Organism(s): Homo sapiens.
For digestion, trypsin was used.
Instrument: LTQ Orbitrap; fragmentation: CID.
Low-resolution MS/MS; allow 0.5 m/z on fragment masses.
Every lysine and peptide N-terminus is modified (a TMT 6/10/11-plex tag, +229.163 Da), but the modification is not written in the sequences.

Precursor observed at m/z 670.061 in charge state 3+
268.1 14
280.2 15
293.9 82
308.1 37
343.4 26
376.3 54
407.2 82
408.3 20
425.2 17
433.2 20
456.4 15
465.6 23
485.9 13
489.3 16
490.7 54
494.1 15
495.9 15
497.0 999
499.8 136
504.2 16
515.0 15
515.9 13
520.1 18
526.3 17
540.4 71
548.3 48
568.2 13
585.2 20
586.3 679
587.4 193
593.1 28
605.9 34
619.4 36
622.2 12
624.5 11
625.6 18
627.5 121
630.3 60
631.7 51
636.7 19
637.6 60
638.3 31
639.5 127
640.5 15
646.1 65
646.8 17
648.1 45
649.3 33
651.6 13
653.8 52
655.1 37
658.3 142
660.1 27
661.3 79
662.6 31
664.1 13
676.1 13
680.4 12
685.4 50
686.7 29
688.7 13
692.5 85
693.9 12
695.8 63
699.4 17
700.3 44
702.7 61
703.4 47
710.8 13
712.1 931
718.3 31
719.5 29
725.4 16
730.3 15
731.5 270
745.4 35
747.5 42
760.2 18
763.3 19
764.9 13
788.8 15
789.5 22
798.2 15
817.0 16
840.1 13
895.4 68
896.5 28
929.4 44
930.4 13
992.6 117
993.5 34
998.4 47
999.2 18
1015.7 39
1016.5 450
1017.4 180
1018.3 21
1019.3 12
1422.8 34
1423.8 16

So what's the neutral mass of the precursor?
From (m/z − 1.00728) × 3 we get 2007.161 Da.

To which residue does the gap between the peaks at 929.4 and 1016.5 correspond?
The spacing comes out at 87.1. That corresponds to serine (S), residue mass 87.0.

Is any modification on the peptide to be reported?
No, none.

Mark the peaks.
* 376.3 = y1 +K
* 586.3 = y3 +PL
* 293.9 = y3++
* 685.4 = y4 +V
* 343.4 = y4++
* 992.6 = y7 +PPI
* 497.0 = y7++
* 540.4 = y8++ +S
* 639.5 = y10++ +PT
* 731.5 = b5
* 929.4 = b7 +PT
* 1016.5 = b8 +S
* 605.9 = b10++ +PP
* 1422.8 = b12 +IV
* 712.1 = b12++
* 630.3 = y10-H2O++
* 499.8 = b8-H2O++
* 548.3 = b9-H2O++
* 587.4 = y3 iso1
* 930.4 = b7 iso1
* 993.5 = y7 iso1
* 1017.4 = b8 iso1
* 1423.8 = b12 iso1

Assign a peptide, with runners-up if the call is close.
ETEAAPTSPPIVPLK
Conf.: 99%
Also possible: nothing close

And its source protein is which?
KAT8 regulatory NSL complex subunit 1 (KANSL1, Q7Z3B3), residues 1075 to 1089.

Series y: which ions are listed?
y1, y3, y4, y7, y8 and y10.

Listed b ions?
b5, b7, b8, b10 and b12.

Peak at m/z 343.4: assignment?
The peak at m/z 343.4 is the ion y4++, which here means the last 4 residues (VPLK), charge 2+.